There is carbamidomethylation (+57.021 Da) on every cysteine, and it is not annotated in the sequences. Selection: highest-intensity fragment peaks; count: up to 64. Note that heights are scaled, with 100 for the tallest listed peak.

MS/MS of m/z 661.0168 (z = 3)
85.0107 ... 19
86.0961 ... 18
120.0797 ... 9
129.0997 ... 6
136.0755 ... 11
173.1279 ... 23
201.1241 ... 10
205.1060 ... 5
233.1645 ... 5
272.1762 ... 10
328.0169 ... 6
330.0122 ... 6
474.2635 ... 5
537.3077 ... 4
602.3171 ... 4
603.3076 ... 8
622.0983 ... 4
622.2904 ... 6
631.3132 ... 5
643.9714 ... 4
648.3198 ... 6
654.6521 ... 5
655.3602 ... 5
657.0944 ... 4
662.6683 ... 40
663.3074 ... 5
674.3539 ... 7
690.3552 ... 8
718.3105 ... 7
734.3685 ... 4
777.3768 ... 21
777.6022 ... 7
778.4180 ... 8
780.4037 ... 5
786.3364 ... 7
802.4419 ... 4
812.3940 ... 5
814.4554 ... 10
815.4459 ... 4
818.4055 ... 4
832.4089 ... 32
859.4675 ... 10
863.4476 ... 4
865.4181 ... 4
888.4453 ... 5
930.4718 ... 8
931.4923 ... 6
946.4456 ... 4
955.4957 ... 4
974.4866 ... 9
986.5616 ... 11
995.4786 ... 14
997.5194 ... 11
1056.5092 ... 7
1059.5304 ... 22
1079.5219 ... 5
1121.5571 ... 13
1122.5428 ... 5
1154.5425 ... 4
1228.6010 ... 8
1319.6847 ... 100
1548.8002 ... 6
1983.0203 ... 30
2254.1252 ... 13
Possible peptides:
* MKVAILSGSVYGTAEEVAR - 30%
* MKVAIISGSVYGTAEEVAR - 30%
* MKVALLSGSVYGTAEEVAR - 30%
Mass alone cannot separate the I and L versions.
Identified fragments for the leading candidate: [(86.0961, "imm. L/I"), (136.0755, "imm. Y"), (474.2635, "y4"), (603.3076, "y5"), (663.3074, "y13++"), (674.3539, "y6"), (832.4089, "y8"), (986.5616, "b10"), (995.4786, "y9")]

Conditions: The sample analysed here came from Pseudomonas fluorescens. Peptides were produced with trypsin as the protease. Instrument for these spectra: TripleTOF 6600.